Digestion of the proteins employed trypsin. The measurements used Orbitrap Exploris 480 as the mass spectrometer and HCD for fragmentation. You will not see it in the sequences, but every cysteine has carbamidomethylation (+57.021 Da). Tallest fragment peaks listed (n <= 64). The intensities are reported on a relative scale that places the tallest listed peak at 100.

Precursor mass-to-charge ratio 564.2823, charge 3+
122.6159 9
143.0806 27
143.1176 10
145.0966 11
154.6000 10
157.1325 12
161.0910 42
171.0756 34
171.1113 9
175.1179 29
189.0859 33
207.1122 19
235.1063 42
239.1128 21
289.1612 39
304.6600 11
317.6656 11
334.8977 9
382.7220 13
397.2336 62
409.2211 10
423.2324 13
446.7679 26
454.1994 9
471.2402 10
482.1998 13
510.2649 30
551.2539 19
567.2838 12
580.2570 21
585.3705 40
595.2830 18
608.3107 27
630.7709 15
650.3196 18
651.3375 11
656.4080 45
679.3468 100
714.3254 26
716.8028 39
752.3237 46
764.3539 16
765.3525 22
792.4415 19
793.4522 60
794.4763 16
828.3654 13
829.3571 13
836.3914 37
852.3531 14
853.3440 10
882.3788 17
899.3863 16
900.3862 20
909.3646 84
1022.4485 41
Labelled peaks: b7 (679.3468); y4 (510.2649); y1 (175.1179); b6 (608.3107); y6 (714.3254); b8 (792.4415); y6-CH4SO (650.3196); y8-NH3 (882.3788); y8 (899.3863); y3 (423.2324); y7 (828.3654); b6++ (304.6600); b4 (409.2211); a2 (143.1176); b2 (171.1113)
Suggested sequence: AVTHAQAIANGM[Oxidation]SFTR
Chance of being right: 99%
PTMs: oxidation on M12; Precursor error: -0.4 ppm; Matched intensity: 25%; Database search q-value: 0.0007; Precursor neutral mass: 1689.825 Da; Order not fixed by the main ion series: A1-V2, T3-H4, A5-Q6, G11-M12, F14-T15